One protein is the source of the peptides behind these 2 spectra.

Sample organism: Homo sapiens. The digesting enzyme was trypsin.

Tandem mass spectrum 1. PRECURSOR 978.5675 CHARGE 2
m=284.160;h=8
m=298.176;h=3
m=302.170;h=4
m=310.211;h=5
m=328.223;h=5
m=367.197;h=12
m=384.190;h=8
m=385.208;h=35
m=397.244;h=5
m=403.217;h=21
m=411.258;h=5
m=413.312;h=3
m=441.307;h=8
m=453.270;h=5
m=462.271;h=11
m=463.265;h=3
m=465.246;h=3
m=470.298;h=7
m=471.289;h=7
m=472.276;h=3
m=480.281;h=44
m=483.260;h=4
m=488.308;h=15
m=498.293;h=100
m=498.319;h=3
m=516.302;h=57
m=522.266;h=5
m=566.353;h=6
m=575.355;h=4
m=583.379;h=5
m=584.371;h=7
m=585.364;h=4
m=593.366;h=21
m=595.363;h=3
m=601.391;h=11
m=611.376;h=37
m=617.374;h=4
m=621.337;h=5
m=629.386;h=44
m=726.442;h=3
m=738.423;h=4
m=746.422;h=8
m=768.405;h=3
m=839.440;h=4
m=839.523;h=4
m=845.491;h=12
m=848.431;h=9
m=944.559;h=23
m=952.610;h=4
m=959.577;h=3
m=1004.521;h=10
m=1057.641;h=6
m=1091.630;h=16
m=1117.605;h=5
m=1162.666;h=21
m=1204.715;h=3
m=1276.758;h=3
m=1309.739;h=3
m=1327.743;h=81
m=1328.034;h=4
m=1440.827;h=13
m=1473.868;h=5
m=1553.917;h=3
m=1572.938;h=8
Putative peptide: STLTLIPLLGVHEVVFAF
Reliability: near certain, 99%
Could also be: none in contention
Explained peaks:
m=284.160;h=8 [b3-H2O]
m=298.176;h=3 [?]
m=302.170;h=4 [b3]
m=310.211;h=5 [LTL-H2O internal]
m=328.223;h=5 [LTL internal]
m=367.197;h=12 [?]
m=384.190;h=8 [y3]
m=385.208;h=35 [b4-H2O]
m=397.244;h=5 [?]
m=403.217;h=21 [b4]
m=411.258;h=5 [?]
m=413.312;h=3 [?]
m=441.307;h=8 [LTLI internal]
m=453.270;h=5 [?]
m=462.271;h=11 [?]
m=463.265;h=3 [?]
m=465.246;h=3 [VHEV internal]
m=470.298;h=7 [?]
m=471.289;h=7 [?]
m=472.276;h=3 [?]
m=480.281;h=44 [?]
m=483.260;h=4 [y4]
m=488.308;h=15 [a5]
m=498.293;h=100 [b5-H2O]
m=498.319;h=3 [?]
m=516.302;h=57 [b5]
m=522.266;h=5 [?]
m=566.353;h=6 [?]
m=575.355;h=4 [?]
m=583.379;h=5 [?]
m=584.371;h=7 [?]
m=585.364;h=4 [?]
m=593.366;h=21 [?]
m=595.363;h=3 [?]
m=601.391;h=11 [a6]
m=611.376;h=37 [b6-H2O]
m=617.374;h=4 [PLLGVH internal]
m=621.337;h=5 [?]
m=629.386;h=44 [b6]
m=726.442;h=3 [b7]
m=738.423;h=4 [?]
m=746.422;h=8 [?]
m=768.405;h=3 [?]
m=839.440;h=4 [?]
m=839.523;h=4 [b8]
m=845.491;h=12 [?]
m=848.431;h=9 [y7]
m=944.559;h=23 [?]
m=952.610;h=4 [b9]
m=959.577;h=3 [?]
m=1004.521;h=10 [y9]
m=1057.641;h=6 [?]
m=1091.630;h=16 [?]
m=1117.605;h=5 [y10]
m=1162.666;h=21 [?]
m=1204.715;h=3 [?]
m=1276.758;h=3 [?]
m=1309.739;h=3 [y12-H2O]
m=1327.743;h=81 [y12]
m=1328.034;h=4 [?]
m=1440.827;h=13 [y13]
m=1473.868;h=5 [b14]
m=1553.917;h=3 [y14]
m=1572.938;h=8 [b15]

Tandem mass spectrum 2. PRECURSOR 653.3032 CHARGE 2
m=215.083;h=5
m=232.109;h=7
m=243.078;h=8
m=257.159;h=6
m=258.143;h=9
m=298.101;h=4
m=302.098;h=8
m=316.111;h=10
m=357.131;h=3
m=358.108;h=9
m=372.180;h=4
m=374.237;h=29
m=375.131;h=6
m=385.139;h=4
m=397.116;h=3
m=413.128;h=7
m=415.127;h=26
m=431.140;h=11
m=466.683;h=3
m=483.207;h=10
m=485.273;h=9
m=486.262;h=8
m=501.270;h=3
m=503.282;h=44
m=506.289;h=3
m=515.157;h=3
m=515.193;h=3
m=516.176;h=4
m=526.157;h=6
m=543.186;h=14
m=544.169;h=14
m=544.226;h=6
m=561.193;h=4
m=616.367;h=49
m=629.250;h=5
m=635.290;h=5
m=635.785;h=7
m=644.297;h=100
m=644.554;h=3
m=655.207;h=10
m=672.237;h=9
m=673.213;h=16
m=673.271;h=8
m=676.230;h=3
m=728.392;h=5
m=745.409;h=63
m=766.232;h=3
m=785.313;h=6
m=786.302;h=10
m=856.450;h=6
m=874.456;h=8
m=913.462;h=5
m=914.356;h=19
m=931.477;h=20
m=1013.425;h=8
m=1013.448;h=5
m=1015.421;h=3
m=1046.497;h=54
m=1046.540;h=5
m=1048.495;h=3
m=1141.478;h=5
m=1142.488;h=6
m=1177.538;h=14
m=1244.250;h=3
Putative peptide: QMDGEEIEVQK
Reliability: near certain, 99%
Could also be: none in contention
Explained peaks:
m=215.083;h=5 [?]
m=232.109;h=7 [a2]
m=243.078;h=8 [b2-NH3]
m=257.159;h=6 [y2-H2O]
m=258.143;h=9 [y2-NH3]
m=298.101;h=4 [GEE-H2O internal]
m=302.098;h=8 [DGE internal]
m=316.111;h=10 [GEE internal]
m=357.131;h=3 [?]
m=358.108;h=9 [b3-NH3]
m=372.180;h=4 [?]
m=374.237;h=29 [y3]
m=375.131;h=6 [b3]
m=385.139;h=4 [?]
m=397.116;h=3 [?]
m=413.128;h=7 [?]
m=415.127;h=26 [b4-NH3]
m=431.140;h=11 [DGEE internal]
m=466.683;h=3 [?]
m=483.207;h=10 [?]
m=485.273;h=9 [y4-H2O]
m=486.262;h=8 [y4-NH3]
m=501.270;h=3 [?]
m=503.282;h=44 [y4]
m=506.289;h=3 [?]
m=515.157;h=3 [?]
m=515.193;h=3 [?]
m=516.176;h=4 [?]
m=526.157;h=6 [?]
m=543.186;h=14 [b5-H2O]
m=544.169;h=14 [b5-NH3]
m=544.226;h=6 [?]
m=561.193;h=4 [b5]
m=616.367;h=49 [y5]
m=629.250;h=5 [?]
m=635.290;h=5 [?]
m=635.785;h=7 [?]
m=644.297;h=100 [precursor-H2O++]
m=644.554;h=3 [?]
m=655.207;h=10 [?]
m=672.237;h=9 [b6-H2O]
m=673.213;h=16 [b6-NH3]
m=673.271;h=8 [?]
m=676.230;h=3 [?]
m=728.392;h=5 [y6-NH3]
m=745.409;h=63 [y6]
m=766.232;h=3 [?]
m=785.313;h=6 [b7-H2O]
m=786.302;h=10 [b7-NH3]
m=856.450;h=6 [y7-H2O]
m=874.456;h=8 [y7]
m=913.462;h=5 [y8-H2O]
m=914.356;h=19 [b8-H2O]
m=931.477;h=20 [y8]
m=1013.425;h=8 [b9-H2O]
m=1013.448;h=5 [?]
m=1015.421;h=3 [?]
m=1046.497;h=54 [y9]
m=1046.540;h=5 [?]
m=1048.495;h=3 [?]
m=1141.478;h=5 [b10-H2O]
m=1142.488;h=6 [b10-NH3]
m=1177.538;h=14 [y10]
m=1244.250;h=3 [?]

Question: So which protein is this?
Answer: Glucagon receptor (GCGR, P47871).

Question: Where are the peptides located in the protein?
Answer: QMDGEEIEVQK (122-132), STLTLIPLLGVHEVVFAF (350-367).

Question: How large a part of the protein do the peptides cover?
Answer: Residues covered: 29; residues in the protein: 477; coverage: 6%.